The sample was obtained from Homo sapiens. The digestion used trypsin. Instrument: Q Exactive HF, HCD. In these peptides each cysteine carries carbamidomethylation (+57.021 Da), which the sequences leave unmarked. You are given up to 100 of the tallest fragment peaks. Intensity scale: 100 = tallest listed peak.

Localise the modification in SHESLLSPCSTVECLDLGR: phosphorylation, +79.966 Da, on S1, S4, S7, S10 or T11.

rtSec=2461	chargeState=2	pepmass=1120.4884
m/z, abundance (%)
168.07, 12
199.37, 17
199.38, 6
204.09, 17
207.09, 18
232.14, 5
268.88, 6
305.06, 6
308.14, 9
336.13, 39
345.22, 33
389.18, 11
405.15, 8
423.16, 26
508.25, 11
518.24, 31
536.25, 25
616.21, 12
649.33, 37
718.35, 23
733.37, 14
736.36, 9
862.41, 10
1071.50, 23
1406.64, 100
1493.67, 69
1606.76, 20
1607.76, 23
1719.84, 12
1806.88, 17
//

Localization to S1 is in line with b(2) at 305.06 and y(16) at 1806.88; localization to S4 is not. On the basis of y(13) at 1493.67, y(14) at 1606.76 and y(16) at 1806.88, the site that fits is S1, not S7. Judged by y(12) at 1406.64, y(13) at 1493.67 and y(14) at 1606.76, the fit is to S1 and not to S10. Modification site S1, peptide S(+79.97)HESLLSPCSTVECLDLGR.

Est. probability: 0.99
Peak identities: y(12) (1406.64); y(13) (1493.67); b(3)-98 (336.13); b(6)-98 (649.33); y(3) (345.22); b(4)-98 (423.16); b(5)-98 (536.25); y(14)+i (1607.76); precursor-98(2+) (1071.50); y(14) (1606.76); b(2)-98 (207.09); y(16) (1806.88); y(6) (733.37); y(15) (1719.84); b(5)-18 (616.21); y(7) (862.41); b(7)-98 (736.36); b(2) (305.06); y(2) (232.14)